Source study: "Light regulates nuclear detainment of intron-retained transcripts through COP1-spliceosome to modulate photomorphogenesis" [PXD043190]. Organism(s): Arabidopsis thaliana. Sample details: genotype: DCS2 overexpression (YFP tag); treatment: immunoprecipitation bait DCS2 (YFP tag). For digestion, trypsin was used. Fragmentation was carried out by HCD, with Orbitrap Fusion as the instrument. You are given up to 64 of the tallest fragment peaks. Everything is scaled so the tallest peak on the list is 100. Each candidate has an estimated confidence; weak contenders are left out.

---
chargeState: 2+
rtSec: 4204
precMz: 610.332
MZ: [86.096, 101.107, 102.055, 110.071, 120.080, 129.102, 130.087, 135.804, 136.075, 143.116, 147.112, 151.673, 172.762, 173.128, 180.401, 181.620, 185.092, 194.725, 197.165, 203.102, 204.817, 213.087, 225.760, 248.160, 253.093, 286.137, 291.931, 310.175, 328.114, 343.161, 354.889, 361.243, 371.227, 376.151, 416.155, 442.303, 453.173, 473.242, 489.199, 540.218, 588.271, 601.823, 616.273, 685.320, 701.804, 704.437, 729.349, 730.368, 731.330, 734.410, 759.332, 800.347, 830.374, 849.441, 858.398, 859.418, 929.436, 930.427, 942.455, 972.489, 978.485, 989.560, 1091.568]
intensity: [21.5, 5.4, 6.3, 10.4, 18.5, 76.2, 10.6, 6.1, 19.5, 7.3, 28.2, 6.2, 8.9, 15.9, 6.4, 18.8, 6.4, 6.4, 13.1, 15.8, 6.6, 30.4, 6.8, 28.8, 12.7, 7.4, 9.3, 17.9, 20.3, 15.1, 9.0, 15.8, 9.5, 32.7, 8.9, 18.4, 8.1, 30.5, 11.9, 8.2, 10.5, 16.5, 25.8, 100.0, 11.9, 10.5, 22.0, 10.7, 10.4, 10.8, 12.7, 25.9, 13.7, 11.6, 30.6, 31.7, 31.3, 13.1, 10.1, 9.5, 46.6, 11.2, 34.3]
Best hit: KLEDMLELTK
Reliability: firm, 99%
Modifications: none | Formula: C53H94N12O18S | Explained intensity: 34% | Cleavages seen: 8 of 9 | Residues whose order the peaks leave open: M5-L6
Peak labels: 86.096 -> Imm-L/I | 101.107 -> a1+ | 102.055 -> Imm-E | 129.102 -> y1-H2O+ | 130.087 -> y1-NH3+ | 147.112 -> y1+ | 248.160 -> y2+ | 361.243 -> y3+ | 371.227 -> b3+ | 489.199 -> int(LEDM) | 601.823 -> precursor-NH3++ | 730.368 -> b6+ | 734.410 -> y6+ | 849.441 -> y7+ | 859.418 -> b7+ | 972.489 -> b8+ | 978.485 -> y8+ | 1091.568 -> y9+
Probable second peptide in the scan: VTYHDIEAVDPDYYK, charge 3, m/z 609.95; its peaks: 310.175 -> y2+ | 616.273 -> b5+ | 685.320 -> y5+ | 729.349 -> b6+ | 800.347 -> y6+ | 858.398 -> b7+ | 929.436 -> b8+